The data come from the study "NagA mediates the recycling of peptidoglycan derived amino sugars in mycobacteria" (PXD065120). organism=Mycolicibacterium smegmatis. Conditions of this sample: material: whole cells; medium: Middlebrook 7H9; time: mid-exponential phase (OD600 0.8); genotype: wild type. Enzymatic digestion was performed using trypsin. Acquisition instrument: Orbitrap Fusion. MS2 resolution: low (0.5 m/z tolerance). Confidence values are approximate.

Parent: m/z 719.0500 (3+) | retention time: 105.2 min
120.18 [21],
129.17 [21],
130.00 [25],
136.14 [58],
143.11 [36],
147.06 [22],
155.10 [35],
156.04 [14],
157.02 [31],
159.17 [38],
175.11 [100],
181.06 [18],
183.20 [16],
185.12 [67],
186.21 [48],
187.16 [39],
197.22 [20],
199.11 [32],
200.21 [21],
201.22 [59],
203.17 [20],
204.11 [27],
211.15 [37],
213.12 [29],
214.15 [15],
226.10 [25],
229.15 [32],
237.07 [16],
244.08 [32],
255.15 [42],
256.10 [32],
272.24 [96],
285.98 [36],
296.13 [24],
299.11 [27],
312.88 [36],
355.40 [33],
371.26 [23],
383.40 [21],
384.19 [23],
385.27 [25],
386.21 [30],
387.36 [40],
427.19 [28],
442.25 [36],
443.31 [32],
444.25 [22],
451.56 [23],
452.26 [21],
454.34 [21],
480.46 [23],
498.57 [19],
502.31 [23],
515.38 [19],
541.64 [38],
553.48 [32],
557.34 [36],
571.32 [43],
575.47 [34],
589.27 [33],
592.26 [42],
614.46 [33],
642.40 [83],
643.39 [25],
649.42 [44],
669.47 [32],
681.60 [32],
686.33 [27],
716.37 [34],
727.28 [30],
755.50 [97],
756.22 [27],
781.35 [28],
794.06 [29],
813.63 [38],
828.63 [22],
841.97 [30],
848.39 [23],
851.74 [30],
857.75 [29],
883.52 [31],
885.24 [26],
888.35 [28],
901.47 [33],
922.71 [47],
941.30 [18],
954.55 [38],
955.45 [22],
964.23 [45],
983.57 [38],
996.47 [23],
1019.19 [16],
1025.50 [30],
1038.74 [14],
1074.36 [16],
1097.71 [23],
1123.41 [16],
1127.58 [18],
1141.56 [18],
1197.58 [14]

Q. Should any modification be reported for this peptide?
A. No, nothing to report.

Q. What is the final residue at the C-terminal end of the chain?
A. R = arginine.

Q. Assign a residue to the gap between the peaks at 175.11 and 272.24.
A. For a gap of 97.13, the match is proline (P), with residue mass 97.05.

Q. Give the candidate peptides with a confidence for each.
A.
1. TTALQNSIEATAAQIAEGLPR | very strong

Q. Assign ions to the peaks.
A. 175.11 y1, 203.17 b2, 272.24 y2, 385.27 y3, 387.36 b4, 442.25 y4, 515.38 b5 or b10 2+, 571.32 y5, 642.40 y6, 643.39 y6 iso1, 716.37 b7, 755.50 y7, 857.75 b17 2+, 883.52 y8, 885.24 y17 2+, 954.55 y9, 955.45 y9 iso1, 1025.50 y10, 1197.58 y12